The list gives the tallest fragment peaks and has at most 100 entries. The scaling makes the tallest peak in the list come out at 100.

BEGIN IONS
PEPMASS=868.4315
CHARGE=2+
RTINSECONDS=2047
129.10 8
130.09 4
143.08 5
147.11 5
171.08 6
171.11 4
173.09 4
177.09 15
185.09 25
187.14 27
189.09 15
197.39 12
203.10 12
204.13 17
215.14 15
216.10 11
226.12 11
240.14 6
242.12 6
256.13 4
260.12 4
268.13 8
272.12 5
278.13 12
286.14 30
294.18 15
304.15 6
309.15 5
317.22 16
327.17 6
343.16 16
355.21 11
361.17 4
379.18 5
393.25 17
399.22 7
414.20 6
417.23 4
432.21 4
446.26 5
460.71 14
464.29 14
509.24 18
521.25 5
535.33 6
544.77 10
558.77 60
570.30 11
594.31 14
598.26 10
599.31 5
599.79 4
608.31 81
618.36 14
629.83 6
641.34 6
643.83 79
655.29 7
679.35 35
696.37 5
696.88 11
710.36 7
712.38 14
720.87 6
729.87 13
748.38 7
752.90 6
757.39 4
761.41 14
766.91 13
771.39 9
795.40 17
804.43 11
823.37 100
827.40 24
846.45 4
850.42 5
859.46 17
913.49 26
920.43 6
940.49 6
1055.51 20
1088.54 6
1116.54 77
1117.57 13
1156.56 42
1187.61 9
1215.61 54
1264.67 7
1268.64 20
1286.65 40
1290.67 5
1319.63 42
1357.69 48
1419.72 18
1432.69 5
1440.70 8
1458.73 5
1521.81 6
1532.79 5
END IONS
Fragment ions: y1 +K = 147.11, y3 +HA = 355.21, y5 +SQ = 570.30, y6 +A = 641.34, y7 +A = 712.38, y8 +D = 827.40, y8²⁺ = 414.20, y9 +I = 940.49, y10 +D = 1055.51, y11 +T = 1156.56, y12 +Y = 1319.63, y13 +L = 1432.69, b2 +TT = 203.10, b3 +T = 304.15, b4 +L = 417.23, y1-H2O = 129.10, y1-NH3 = 130.09, b2-H2O = 185.09, b3-H2O = 286.14, b4-H2O = 399.22
Proposed sequence: TTTLYTDIDAASQHAK
Confidence: 99%
Mods: none | Elemental formula: C74H118N20O28 | Share of listed intensity explained: 19% | Bond coverage: 12 of 15 | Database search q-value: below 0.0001 | Source protein: Uncharacterized protein (SMACR_01282, A0A8S8ZXI4) | Protein positions: 79-94 | Organism: Sordaria macrospora | Measured neutral mass: 1734.848 Da | Order not fixed by the main ion series: S12-Q13, H14-A15

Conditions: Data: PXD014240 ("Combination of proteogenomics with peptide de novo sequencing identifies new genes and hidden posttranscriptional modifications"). Material from Sordaria macrospora was analysed. Experimental condition: strain: R19027 (wild type); genotype: wild type; genome: PRJNA391581; material: mycelium; time: 7 days; medium: BMM liquid medium; method: trypsin digestion, pH 8. The sample was digested using trypsin.